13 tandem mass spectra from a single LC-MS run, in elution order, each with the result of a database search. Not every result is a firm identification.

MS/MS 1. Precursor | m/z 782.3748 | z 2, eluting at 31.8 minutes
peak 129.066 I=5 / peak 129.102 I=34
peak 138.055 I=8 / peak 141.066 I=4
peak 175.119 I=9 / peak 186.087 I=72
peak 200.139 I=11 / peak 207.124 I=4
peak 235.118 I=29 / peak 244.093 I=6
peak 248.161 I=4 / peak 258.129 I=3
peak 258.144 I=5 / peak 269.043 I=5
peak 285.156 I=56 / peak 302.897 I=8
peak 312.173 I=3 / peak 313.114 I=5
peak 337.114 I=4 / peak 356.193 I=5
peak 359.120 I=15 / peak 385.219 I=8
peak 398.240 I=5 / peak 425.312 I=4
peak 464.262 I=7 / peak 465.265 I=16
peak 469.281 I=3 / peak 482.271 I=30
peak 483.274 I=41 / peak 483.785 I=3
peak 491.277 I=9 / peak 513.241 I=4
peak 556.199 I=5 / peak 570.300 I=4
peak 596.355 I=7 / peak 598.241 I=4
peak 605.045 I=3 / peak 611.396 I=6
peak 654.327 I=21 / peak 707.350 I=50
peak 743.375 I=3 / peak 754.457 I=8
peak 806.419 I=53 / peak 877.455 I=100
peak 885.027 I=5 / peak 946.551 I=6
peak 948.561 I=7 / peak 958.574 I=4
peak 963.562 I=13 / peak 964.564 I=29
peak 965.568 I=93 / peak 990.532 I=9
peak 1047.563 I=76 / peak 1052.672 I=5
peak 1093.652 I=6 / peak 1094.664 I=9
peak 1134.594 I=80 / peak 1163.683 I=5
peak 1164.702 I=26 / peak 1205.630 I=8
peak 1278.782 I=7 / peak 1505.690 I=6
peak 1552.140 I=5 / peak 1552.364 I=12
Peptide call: AGDDASGLAVSEK(+57.02)MR
Est. probability: 65%
Alternatives: AGDDASGLAVSEKM(+57.02)R (10%); another sequence or form (25%)
Peaks accounted for (top candidate): y1 at 175.12; y3 at 491.28; y5 at 707.35; y6 at 806.42; y7 at 877.46; y8 at 990.53; y9 at 1047.56; y10 at 1134.59; y11 at 1205.63; b2 at 129.07; b3 at 244.09; b4 at 359.12; b7-18 at 556.20; internal SGL at 258.14

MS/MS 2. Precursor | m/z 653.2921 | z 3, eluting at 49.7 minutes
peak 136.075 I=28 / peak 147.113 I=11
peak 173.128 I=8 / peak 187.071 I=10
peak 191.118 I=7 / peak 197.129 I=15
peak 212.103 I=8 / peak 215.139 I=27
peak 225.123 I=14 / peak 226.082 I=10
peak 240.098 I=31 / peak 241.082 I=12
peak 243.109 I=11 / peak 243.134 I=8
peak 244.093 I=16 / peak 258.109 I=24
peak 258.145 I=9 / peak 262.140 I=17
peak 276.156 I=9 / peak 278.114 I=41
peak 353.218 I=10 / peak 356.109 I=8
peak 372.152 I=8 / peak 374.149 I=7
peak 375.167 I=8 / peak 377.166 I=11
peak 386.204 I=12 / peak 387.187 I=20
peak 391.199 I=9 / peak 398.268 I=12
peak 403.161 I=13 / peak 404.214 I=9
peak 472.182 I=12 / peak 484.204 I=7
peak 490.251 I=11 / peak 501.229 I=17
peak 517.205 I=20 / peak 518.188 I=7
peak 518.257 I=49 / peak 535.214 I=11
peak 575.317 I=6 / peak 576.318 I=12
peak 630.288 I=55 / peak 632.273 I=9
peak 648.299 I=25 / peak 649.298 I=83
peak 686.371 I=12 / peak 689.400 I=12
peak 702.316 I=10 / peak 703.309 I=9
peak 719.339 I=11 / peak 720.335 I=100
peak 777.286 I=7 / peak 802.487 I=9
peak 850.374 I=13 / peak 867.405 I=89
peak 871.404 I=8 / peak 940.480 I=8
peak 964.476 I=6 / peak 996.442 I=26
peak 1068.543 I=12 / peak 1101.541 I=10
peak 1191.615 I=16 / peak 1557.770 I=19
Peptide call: EQYNLAN(+0.98)QEFAMNQEK
Est. probability: 85%
Alternatives: EQYNLANQ(+0.98)EFAMNQEK (15%)
Precursor error: +1.1 ppm
Share of listed intensity explained: 71%
Residues whose order the peaks leave open: E1-Q2, Y3-N4, N7-Q8
Peaks accounted for (top candidate): y1 at 147.11; y2 at 276.16; y3 at 404.21; y4 at 518.26; y5 at 649.30; y6 at 720.34; y7 at 867.41; y8 at 996.44; b2 at 258.11; b4 at 535.21; b5 at 648.30; b6 at 719.34; y2-18 at 258.15; y3-18 at 386.20; y3-17 at 387.19; y4-17 at 501.23; y5-17 at 632.27; y6-17 at 703.31; y7-17 at 850.37; b2-18 at 240.10; b2-17 at 241.08; b3-18 at 403.16; b4-18 at 517.21; b4-17 at 518.19; b5-18 at 630.29; b6-17 at 702.32; internal AN(+0.98) at 187.07; internal NQ at 243.11; internal N(+0.98)Q at 244.09; internal YN at 278.11; internal NQE at 372.15; internal MNQ at 374.15; internal YNL at 391.20; Y immonium at 136.08

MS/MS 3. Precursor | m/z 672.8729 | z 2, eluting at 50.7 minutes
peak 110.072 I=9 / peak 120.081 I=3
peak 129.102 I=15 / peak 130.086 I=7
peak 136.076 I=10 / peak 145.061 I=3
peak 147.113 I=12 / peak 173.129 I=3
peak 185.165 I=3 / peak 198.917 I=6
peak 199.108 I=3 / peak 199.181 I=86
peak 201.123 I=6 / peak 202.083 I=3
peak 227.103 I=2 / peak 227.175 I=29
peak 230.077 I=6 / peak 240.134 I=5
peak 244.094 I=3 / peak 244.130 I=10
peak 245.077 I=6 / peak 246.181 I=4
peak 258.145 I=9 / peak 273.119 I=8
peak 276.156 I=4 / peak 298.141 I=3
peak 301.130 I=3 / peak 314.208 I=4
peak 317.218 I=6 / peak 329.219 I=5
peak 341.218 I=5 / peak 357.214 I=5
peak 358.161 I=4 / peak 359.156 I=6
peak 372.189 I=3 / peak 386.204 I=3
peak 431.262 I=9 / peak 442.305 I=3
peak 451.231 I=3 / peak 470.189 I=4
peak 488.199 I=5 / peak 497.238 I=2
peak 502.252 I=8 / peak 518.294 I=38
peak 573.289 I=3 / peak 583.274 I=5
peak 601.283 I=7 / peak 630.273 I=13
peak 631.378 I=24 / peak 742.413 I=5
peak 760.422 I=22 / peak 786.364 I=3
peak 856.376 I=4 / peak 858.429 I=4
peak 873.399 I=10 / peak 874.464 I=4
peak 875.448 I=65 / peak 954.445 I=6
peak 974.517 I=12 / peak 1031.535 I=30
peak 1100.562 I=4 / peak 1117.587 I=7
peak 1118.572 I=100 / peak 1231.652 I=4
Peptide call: LLSGVDQ(+0.98)ISNAVK
Est. probability: 99%
Precursor error: +1.2 ppm
Share of listed intensity explained: 79%
Residues whose order the peaks leave open: none
Peaks accounted for: y1 at 147.11; y2 at 246.18; y3 at 317.22; y4 at 431.26; y5 at 518.29; y6 at 631.38; y7 at 760.42; y8 at 875.45; y9 at 974.52; y10 at 1031.54; y11 at 1118.57; y12 at 1231.65; b2 at 227.18; b3 at 314.21; y1-18 at 129.10; y1-17 at 130.09; y7-18 at 742.41; y8-17 at 858.43; y11-18 at 1100.56; a2 at 199.18; internal SG at 145.06; internal LS-28 at 173.13; internal LS at 201.12; internal SN at 202.08; internal LSG-18 at 240.13; internal SGV at 244.13; internal DQ(+0.98) at 245.08; internal LSG at 258.15; internal SNA at 273.12; internal LSGV at 357.21; internal DQ(+0.98)I at 358.16; internal SGVD at 359.16; internal SNAV at 372.19; internal ISNA at 386.20

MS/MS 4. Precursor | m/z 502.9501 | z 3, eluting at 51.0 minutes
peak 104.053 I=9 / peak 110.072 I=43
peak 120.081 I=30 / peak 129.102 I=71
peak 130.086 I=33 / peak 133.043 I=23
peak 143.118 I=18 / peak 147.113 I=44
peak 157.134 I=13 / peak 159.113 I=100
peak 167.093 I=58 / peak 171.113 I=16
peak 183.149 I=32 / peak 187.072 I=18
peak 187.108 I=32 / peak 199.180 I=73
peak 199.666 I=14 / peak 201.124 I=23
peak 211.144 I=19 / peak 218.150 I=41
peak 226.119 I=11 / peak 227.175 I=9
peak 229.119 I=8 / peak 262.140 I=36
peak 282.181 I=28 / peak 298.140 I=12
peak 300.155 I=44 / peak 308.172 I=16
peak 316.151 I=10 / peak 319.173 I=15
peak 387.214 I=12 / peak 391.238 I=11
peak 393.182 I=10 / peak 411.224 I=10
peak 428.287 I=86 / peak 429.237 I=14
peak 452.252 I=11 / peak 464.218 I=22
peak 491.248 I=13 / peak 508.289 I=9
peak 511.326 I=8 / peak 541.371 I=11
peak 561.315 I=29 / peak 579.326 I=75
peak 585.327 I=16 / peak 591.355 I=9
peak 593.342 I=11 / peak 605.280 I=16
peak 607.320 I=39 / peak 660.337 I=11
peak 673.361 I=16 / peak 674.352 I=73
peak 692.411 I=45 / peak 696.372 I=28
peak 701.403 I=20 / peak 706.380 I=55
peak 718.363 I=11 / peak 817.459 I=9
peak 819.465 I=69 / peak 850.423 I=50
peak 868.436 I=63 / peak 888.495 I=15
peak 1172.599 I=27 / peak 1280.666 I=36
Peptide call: IIGELIH(+57.02)PIAMDK
Est. probability: 90%
Precursor error: +0.6 ppm
Share of listed intensity explained: 35%
Residues whose order the peaks leave open: G3-I6, P8-I9
Peaks accounted for: y1 at 147.11; y2 at 262.14; y3 at 393.18; y4 at 464.22; y6 at 674.35; y7 at 868.44; y11 at 1280.67; b2 at 227.18; y1-18 at 129.10; y1-17 at 130.09; y7-18 at 850.42; a2 at 199.18; internal PIA at 282.18; internal IGE at 300.16; M immonium at 104.05; H immonium at 110.07

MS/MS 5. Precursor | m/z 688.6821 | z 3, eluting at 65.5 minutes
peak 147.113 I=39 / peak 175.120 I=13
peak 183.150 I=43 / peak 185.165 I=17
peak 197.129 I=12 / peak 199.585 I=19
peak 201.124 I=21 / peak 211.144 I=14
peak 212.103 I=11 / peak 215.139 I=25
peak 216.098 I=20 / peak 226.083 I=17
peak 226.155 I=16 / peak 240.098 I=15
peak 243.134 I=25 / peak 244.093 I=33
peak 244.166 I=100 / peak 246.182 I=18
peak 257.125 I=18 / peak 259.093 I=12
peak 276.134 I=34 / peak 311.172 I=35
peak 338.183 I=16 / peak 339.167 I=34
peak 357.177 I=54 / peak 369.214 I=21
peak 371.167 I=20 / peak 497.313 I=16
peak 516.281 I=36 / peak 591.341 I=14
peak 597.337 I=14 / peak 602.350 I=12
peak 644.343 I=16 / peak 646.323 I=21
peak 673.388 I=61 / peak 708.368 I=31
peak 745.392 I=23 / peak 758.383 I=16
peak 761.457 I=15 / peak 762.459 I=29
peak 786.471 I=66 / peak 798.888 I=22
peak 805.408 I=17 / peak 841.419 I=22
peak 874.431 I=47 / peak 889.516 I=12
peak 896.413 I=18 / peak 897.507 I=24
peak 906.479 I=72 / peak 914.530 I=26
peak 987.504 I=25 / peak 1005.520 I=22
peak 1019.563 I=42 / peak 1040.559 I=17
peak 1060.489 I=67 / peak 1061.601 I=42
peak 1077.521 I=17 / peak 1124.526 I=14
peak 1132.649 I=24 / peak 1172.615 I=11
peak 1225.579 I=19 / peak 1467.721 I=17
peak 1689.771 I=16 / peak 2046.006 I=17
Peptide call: QGAVLEAGLTDIEVEC(+57.02)LPK plus a sodium ion in place of a proton (+21.982 Da), site not determined
Est. probability: 90%
Peaks accounted for: y1 at 147.11; y2 at 244.17; y5 at 646.32; y6 at 745.39; y7 at 874.43; y9 at 1124.53; y10 at 1225.58; b3 at 257.13; b11 at 1077.52; y2-18 at 226.16; b3-17 at 240.10; b4-18 at 338.18; b4-17 at 339.17; b8-18 at 708.37; b11-17 at 1060.49; b16-18 at 1689.77

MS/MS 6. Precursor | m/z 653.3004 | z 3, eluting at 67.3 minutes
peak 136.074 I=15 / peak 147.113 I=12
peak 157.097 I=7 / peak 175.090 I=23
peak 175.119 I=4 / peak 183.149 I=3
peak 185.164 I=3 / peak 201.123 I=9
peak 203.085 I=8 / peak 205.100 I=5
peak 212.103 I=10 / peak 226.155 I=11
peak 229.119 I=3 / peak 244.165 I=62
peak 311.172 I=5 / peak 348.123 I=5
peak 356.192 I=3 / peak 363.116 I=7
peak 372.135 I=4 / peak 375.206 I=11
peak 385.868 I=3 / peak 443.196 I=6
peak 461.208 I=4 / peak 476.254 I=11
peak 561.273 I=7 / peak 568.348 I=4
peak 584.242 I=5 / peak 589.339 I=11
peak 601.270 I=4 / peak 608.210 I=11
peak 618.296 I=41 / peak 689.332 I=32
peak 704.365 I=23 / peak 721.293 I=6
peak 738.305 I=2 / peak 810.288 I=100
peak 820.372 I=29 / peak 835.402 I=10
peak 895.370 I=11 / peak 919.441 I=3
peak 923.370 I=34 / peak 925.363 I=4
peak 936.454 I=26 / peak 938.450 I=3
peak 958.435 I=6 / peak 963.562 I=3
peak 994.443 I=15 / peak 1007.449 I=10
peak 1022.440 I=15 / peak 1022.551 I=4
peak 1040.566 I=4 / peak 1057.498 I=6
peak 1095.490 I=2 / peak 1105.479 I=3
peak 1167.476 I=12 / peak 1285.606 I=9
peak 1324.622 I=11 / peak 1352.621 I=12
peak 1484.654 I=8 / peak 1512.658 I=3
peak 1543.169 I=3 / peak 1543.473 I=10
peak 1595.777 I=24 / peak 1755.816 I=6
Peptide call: AMC(+57.02)PNVDLVTMDITMPK and a sodium ion in place of a proton (+21.982 Da), position not fixed by the fragments
Est. probability: 90%
Peaks accounted for: y1 at 147.11; y2 at 244.17; y3 at 375.21; y4 at 476.25; y5 at 589.34; y6 at 704.37; y7 at 835.40; y8 at 936.45; y11 at 1285.61; y14 at 1595.78; y15 at 1755.82; b2 at 203.09; b3 at 363.12; b7 at 810.29; b8 at 923.37; b9 at 1022.44; y2-18 at 226.16; b10-18 at 1105.48; a2 at 175.09; a9 at 994.44; internal VT at 201.12; internal PN at 212.10; internal DI at 229.12; internal PNV at 311.17; internal TMD at 348.12; internal C(+57.02)PN at 372.14; internal TMDI at 461.21

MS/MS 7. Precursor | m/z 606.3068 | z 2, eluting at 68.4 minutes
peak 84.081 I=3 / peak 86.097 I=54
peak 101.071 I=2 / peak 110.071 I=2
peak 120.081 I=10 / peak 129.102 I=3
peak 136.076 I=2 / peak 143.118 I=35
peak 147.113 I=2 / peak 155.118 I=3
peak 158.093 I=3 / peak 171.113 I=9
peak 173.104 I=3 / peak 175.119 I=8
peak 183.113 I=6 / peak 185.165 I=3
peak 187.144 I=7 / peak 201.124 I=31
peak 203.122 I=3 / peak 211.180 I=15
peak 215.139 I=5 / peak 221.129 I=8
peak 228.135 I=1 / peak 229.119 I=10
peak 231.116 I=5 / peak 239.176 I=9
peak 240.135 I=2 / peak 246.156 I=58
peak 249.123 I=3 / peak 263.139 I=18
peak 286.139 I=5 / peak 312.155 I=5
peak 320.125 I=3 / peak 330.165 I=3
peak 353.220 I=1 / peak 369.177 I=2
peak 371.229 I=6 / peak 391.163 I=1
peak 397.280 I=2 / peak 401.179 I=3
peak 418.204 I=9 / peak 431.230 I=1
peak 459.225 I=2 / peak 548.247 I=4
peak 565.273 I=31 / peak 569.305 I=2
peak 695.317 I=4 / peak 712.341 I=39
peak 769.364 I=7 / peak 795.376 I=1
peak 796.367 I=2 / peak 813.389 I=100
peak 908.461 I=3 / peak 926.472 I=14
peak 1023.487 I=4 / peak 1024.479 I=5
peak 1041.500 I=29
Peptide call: GLN(+0.98)LTFFGDAR
Est. probability: 99%
Precursor error: +0.7 ppm
Share of listed intensity explained: 83%
Residues whose order the peaks leave open: G1-L2, G8-D9
Peaks accounted for: y1 at 175.12; y2 at 246.16; y4 at 418.20; y5 at 565.27; y6 at 712.34; y7 at 813.39; y8 at 926.47; y9 at 1041.50; b2 at 171.11; b3 at 286.14; y1-17 at 158.09; y4-17 at 401.18; y5-17 at 548.25; y6-17 at 695.32; y7-18 at 795.38; y7-17 at 796.37; y8-18 at 908.46; y9-18 at 1023.49; y9-17 at 1024.48; a2 at 143.12; internal LT-28 at 187.14; internal LN(+0.98)-28 at 201.12; internal LT at 215.14; internal TF-28 at 221.13; internal LN(+0.98) at 229.12; internal TF at 249.12; internal N(+0.98)LT-18 at 312.16; internal FGD at 320.13; internal N(+0.98)LT at 330.17; internal FGDA at 391.16; L/I immonium at 86.10; F immonium at 120.08

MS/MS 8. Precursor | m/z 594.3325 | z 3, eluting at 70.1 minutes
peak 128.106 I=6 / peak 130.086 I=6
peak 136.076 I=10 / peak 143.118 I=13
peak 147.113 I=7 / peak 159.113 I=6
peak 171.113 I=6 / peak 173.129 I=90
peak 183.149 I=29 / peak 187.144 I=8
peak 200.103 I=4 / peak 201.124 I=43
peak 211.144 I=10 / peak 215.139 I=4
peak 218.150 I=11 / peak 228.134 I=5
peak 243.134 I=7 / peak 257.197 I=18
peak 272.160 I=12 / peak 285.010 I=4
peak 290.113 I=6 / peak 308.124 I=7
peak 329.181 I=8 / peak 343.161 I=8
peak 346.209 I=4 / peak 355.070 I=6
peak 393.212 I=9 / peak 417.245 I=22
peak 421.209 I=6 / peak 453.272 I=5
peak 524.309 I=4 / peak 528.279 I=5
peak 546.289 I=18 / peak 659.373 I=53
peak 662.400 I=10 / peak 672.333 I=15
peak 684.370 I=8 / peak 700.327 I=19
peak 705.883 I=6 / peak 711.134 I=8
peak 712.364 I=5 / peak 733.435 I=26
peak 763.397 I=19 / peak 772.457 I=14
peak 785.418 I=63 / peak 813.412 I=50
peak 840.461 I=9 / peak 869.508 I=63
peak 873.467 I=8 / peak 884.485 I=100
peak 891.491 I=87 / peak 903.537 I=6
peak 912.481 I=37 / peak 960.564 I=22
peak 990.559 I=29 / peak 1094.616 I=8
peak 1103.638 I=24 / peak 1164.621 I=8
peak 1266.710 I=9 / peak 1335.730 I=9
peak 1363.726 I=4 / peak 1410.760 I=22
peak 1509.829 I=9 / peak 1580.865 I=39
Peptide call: unassigned

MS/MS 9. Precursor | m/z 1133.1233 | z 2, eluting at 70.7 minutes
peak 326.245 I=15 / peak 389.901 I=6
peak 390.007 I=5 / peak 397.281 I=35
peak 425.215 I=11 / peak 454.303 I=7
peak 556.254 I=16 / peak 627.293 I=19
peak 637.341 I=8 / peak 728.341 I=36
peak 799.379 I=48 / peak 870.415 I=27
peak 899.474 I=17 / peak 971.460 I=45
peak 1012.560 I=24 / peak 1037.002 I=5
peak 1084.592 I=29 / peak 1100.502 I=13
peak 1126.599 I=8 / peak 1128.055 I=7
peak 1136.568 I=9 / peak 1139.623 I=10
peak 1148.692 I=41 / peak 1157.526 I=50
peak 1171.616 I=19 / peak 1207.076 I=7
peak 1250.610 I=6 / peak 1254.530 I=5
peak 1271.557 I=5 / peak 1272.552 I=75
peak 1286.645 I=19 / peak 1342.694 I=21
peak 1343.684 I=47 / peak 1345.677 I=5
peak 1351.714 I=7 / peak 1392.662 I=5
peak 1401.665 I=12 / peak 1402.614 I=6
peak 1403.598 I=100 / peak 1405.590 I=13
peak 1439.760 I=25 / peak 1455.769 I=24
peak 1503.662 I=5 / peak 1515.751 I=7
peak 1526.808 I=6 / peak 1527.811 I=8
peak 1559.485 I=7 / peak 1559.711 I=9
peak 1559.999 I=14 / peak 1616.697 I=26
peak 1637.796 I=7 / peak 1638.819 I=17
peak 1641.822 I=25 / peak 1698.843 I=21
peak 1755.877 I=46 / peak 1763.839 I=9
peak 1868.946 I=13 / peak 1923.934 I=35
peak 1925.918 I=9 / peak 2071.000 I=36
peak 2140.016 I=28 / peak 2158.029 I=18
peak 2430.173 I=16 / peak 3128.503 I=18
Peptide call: IVIALGGN(+0.98)ALGNSPEEQLELVK
Est. probability: 70%
Alternatives: IVIALGGNALGN(+0.98)SPEEQLELVK (20%)
Peaks accounted for (top candidate): y9 at 1084.59; y10 at 1171.62; y12 at 1342.69; y13 at 1455.77; y14 at 1526.81; y15 at 1641.82; y16 at 1698.84; y17 at 1755.88; y18 at 1868.95; b3 at 326.25; b4 at 397.28; y14+i at 1527.81

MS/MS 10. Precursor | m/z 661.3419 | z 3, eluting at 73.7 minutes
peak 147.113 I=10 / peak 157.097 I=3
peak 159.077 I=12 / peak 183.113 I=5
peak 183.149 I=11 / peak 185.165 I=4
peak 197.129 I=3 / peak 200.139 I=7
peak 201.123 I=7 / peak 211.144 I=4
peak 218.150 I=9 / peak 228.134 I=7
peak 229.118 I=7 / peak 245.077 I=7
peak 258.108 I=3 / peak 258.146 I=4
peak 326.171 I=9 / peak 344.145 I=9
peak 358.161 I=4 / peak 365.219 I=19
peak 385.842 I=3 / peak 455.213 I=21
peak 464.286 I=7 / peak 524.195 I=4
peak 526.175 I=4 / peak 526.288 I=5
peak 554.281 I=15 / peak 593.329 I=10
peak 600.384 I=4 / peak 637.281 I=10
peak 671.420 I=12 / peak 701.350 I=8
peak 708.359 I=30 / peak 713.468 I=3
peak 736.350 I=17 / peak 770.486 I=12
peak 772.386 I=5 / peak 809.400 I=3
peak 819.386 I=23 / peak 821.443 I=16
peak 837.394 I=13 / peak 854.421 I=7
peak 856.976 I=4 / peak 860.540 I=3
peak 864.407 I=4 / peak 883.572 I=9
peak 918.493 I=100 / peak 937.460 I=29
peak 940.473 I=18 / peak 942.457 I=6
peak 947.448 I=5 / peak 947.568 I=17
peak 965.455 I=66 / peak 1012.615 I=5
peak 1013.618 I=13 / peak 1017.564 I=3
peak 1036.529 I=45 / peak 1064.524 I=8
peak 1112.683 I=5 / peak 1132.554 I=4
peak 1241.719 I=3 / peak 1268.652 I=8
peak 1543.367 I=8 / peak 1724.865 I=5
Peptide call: TGVEDIVTQVPIDEVFAK with a sodium ion in place of a proton (+21.982 Da) (unlocalised)
Est. probability: 90%
Peaks accounted for: y1 at 147.11; y2 at 218.15; y3 at 365.22; y3(2+) at 183.11; y4 at 464.29; y5 at 593.33; y6 at 708.36; y7 at 821.44; y8 at 918.49; y9 at 1017.56; y15 at 1724.87; b2 at 159.08; b3 at 258.15; b5 at 524.20; b6 at 637.28; b7 at 736.35; b8 at 837.39; b9 at 965.46; b10 at 1064.52; y2-18 at 200.14; y2-17 at 201.12; y15-17(2+) at 854.42; b8-18 at 819.39; b9-18 at 947.45; a8 at 809.40; a9 at 937.46; a10 at 1036.53; internal GV at 157.10; internal PI-28 at 183.15; internal VP at 197.13; internal PI at 211.14; internal QV at 228.13; internal VE at 229.12; internal DE at 245.08; internal PID at 326.17; internal DEV at 344.15; internal IDE at 358.16; internal PIDE at 455.21; internal PIDEV at 554.28; internal PIDEVF at 701.35

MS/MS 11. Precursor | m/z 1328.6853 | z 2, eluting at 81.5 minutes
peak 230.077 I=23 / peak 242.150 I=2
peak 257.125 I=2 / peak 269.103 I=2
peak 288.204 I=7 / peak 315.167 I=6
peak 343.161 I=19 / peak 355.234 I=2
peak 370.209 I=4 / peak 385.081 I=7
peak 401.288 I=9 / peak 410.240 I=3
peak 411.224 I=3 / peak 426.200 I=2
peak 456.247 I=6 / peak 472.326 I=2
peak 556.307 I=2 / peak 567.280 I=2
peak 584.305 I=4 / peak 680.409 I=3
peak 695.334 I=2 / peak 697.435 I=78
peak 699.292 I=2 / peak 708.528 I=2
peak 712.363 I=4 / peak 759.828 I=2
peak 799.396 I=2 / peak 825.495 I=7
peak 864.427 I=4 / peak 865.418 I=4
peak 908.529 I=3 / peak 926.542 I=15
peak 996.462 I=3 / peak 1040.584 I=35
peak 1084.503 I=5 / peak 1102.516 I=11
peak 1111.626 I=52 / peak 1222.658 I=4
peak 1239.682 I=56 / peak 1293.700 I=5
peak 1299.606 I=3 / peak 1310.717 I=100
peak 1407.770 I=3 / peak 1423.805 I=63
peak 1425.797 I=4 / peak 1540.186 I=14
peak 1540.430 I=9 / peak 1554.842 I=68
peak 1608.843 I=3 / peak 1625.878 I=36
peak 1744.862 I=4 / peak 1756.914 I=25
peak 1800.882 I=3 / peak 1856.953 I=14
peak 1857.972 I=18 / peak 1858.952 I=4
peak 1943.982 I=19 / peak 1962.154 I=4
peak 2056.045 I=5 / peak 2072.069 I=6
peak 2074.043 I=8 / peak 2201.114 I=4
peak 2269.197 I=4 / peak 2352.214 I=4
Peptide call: N(+0.98)NILQQSTMAMLAQANTQPQAILR
Est. probability: 50%
Alternatives: NN(+0.98)ILQQSTMAMLAQANTQPQAILR (50%)
Peaks accounted for (top candidate): y2 at 288.20; y3 at 401.29; y4 at 472.33; y6 at 697.44; y7 at 825.50; y8 at 926.54; y9 at 1040.58; y10 at 1111.63; y11 at 1239.68; y12 at 1310.72; y13 at 1423.81; y14 at 1554.84; y15 at 1625.88; y16 at 1756.91; y17 at 1857.97; y20 at 2201.11; b2 at 230.08; b3 at 343.16; b4 at 456.25; b5 at 584.31; b6 at 712.36; b7 at 799.40; b10 at 1102.52; y6-17 at 680.41; y8-18 at 908.53; y11-17 at 1222.66; y12-17 at 1293.70; y15-17 at 1608.84; y19-17 at 2056.05; b5-17 at 567.28; b6-17 at 695.33; b10-18 at 1084.50; a3 at 315.17; a5 at 556.31; internal LQ at 242.15; internal QQ at 257.13; internal ILQ at 355.23; internal LQQ at 370.21; internal PQAI at 410.24

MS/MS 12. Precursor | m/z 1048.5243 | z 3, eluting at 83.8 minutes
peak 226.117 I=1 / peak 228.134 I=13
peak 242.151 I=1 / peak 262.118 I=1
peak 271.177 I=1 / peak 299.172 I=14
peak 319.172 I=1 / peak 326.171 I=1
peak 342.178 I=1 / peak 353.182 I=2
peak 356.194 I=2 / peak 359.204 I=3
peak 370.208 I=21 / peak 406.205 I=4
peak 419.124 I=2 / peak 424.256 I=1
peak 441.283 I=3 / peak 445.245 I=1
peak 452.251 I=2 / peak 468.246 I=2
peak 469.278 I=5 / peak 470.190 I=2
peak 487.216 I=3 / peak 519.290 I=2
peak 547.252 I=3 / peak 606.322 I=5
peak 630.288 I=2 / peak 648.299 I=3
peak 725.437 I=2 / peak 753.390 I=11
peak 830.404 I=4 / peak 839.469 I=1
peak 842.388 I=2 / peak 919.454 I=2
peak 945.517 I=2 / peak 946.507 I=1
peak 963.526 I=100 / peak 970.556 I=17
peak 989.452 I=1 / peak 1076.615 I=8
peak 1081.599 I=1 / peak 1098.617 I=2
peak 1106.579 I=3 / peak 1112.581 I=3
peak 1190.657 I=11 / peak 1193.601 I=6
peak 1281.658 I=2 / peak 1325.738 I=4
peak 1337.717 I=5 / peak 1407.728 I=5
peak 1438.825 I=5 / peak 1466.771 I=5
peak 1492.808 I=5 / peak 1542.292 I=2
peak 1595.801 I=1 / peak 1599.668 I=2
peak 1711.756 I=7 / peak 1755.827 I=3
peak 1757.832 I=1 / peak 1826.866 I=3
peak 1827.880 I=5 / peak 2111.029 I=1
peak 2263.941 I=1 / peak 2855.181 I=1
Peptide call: NIAAVPSSFQTSIAC(+57.02)EEFNIPIFSLSSGR selected as M+1
Est. probability: 98%
Share of listed intensity explained: 71%
Residues whose order the peaks leave open: N1-I2, P6-I13, P21-I22, S27-R29
Peaks accounted for: y3 at 319.17; y4 at 406.21; y5 at 519.29; y6 at 606.32; y7 at 753.39; y9 at 963.53; y10 at 1076.62; y11 at 1190.66; y12 at 1337.72; y13 at 1466.77; y14 at 1595.80; y15 at 1755.83; y16 at 1826.87; b2 at 228.13; b3 at 299.17; b4 at 370.21; b5 at 469.28; y9-18 at 945.52; y9-17 at 946.51; y19-17 at 2111.03; b4-17 at 353.18; b5-17 at 452.25; a3 at 271.18; a5 at 441.28; internal AAV at 242.15; internal FN at 262.12; internal C(+57.02)EE at 419.12; internal PIFS at 445.25; internal PSSFQ at 547.25; internal PSSFQT at 648.30; y16+i at 1827.88

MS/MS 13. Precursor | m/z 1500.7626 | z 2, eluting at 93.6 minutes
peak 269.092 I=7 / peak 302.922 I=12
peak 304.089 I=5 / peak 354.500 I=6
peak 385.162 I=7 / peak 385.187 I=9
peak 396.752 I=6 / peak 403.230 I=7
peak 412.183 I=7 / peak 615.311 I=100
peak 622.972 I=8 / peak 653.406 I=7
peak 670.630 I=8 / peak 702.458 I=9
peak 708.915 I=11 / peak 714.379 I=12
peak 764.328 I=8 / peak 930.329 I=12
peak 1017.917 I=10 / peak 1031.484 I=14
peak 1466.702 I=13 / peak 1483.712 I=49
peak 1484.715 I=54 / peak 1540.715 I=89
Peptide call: DFASLLQDTDILALPNGAIMADVPDAQGK selected as M+1
Est. probability: 55%
Alternatives: another sequence or form (45%)
Peaks accounted for: y4 at 403.23; y6 at 615.31; y7 at 714.38; y10 at 1031.48; y15 at 1483.71; y15-17 at 1466.70; internal PDAQ at 412.18; y15+i at 1484.72

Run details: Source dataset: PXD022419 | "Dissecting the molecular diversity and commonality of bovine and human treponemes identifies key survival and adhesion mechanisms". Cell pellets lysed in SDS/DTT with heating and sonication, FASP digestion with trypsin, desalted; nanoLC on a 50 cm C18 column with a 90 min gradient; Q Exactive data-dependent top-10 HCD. The sample: organism: Treponema phagedenis; material: cell pellet. For digestion, trypsin was used. Instrument for these spectra: Q Exactive.